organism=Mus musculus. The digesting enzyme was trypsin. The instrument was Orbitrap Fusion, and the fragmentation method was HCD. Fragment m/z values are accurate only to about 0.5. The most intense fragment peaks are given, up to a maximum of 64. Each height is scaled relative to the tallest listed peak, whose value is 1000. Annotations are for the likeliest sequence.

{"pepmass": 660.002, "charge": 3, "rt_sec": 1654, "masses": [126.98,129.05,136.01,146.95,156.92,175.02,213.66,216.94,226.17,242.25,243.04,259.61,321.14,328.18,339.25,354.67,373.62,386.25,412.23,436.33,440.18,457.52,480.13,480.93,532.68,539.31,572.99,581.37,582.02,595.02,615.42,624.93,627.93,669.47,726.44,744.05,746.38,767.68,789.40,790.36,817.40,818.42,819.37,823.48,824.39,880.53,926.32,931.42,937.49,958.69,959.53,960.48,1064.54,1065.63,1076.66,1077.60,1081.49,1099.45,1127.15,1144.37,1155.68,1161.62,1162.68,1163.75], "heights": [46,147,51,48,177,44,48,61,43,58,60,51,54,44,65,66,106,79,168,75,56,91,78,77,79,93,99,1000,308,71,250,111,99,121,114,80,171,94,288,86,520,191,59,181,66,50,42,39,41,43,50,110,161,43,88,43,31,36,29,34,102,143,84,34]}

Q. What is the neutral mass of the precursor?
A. 1976.984 Da = 3 × (m/z − 1.00728).

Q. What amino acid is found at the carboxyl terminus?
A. Arginine [R].

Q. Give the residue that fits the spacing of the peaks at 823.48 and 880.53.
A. Peak-to-peak difference 57.05; matches glycine (G), residue mass 57.02.

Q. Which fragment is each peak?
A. 175.02 (y1 +R); 726.44 (y8); 823.48 (y9 +P); 412.23 (y9++); 880.53 (y10 +G); 1064.54 (y12 +PS); 1161.62 (y13 +P); 581.37 (y13++); 615.42 (b6); 373.62 (b7++ +M); 817.40 (b8 +A); 1155.68 (b12); 226.17 (b2-H2O); 789.40 (a8); 746.38 (b7 or y16++); 818.42 (b8 isotope); 824.39 (y9 isotope); 1065.63 (y12 isotope); 1162.68 (y13 isotope)

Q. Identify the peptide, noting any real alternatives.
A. RSAATQMAPPSGPPATAPGGR 99%

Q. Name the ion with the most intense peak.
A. m/z 581.37: y13++, the last 13 residues (PPSGPPATAPGGR), charge 2+.

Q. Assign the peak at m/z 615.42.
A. At m/z 615.42 the ion is b6, which denotes the first 6 residues (RSAATQ), charge 1+.

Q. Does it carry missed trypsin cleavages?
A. Yes, 1: after R1.

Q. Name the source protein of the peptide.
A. C-Jun-amino-terminal kinase-interacting protein 1 (Mapk8ip1, Q9WVI9), residues 235 to 255.